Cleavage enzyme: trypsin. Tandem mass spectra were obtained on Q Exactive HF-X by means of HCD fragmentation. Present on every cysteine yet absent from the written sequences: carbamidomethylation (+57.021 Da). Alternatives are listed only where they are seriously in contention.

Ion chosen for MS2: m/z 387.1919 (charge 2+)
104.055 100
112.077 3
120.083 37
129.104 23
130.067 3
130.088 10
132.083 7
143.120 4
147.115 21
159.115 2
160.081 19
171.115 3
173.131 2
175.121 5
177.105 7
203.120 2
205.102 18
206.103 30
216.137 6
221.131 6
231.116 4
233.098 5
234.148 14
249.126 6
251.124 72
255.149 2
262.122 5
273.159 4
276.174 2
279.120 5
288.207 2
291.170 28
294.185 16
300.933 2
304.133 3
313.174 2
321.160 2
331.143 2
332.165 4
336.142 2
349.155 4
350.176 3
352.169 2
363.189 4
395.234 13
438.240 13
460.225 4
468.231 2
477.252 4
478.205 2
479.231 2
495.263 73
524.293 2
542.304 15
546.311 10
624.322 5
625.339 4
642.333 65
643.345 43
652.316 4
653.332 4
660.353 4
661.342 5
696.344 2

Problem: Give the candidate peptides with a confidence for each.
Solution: MFGFGSK (prob. 99%)

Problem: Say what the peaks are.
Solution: 104.055 Imm-M | 495.263 y(5) | 251.124 a(2) | 642.333 y(6) | 120.083 Imm-F | 291.170 y(3) | 129.104 y(1)-H2O | 147.115 y(1) | 205.102 internal-FG | 234.148 y(2) | 438.240 y(4) | 130.088 y(1)-NH3 | 177.105 internal-FG-CO | 216.137 y(2)-H2O | 279.120 b(2) | 624.322 y(6)-H2O | 262.122 internal-GFG | 477.252 y(5)-H2O | 349.155 internal-GFGS | 273.159 y(3)-H2O | 336.142 b(3) | 352.169 internal-FGF

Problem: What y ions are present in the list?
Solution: y1, y2, y3, y4, y5 and y6.

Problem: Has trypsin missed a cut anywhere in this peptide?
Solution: No.